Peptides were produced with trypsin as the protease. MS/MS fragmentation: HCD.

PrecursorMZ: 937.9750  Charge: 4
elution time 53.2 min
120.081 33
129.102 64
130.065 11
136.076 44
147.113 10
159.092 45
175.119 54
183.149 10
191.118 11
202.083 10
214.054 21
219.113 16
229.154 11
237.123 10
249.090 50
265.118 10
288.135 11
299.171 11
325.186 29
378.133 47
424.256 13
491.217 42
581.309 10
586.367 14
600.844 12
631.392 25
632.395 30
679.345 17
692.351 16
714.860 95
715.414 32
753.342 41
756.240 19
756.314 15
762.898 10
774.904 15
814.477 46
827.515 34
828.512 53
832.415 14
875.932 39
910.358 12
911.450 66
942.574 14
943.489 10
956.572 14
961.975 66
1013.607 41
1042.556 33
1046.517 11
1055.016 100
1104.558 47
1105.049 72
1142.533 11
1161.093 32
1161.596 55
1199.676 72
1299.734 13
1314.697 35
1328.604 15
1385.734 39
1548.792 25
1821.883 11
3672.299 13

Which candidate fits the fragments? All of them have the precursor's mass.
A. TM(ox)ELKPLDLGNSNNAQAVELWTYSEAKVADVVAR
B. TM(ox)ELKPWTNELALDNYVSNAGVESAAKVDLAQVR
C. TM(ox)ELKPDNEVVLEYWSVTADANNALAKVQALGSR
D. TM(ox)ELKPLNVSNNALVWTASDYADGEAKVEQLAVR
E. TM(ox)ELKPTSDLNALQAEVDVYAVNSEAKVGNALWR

The answer is D. Count the b and y ions that match: 4 for A, 5 for B, 5 for C, 26 for D and 4 for E.

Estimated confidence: firm
Ions assigned: [(175.12, "y1"), (586.37, "y5"), (715.41, "y6"), (814.48, "y7"), (942.57, "y8"), (1013.61, "y9"), (1199.68, "y11"), (1314.70, "y12"), (1385.73, "y13"), (1548.79, "y14"), (774.90, "y14++"), (832.42, "y15++"), (875.93, "y16++"), (1821.88, "y17"), (911.45, "y17++"), (961.98, "y18++"), (1055.02, "y19++"), (1104.56, "y20++"), (1161.09, "y21++"), (249.09, "b2"), (378.13, "b3"), (491.22, "b4"), (943.49, "b8"), (1042.56, "b9"), (679.35, "b12++"), (714.86, "b13++"), (762.90, "b14-NH3++"), (202.08, "int. SN"), (288.14, "int. WT"), (299.17, "int. NAL"), (325.19, "int. PLN"), (424.26, "int. PLNV"), (136.08, "immonium Y"), (159.09, "immonium W"), (1161.60, "y21++ M+1")]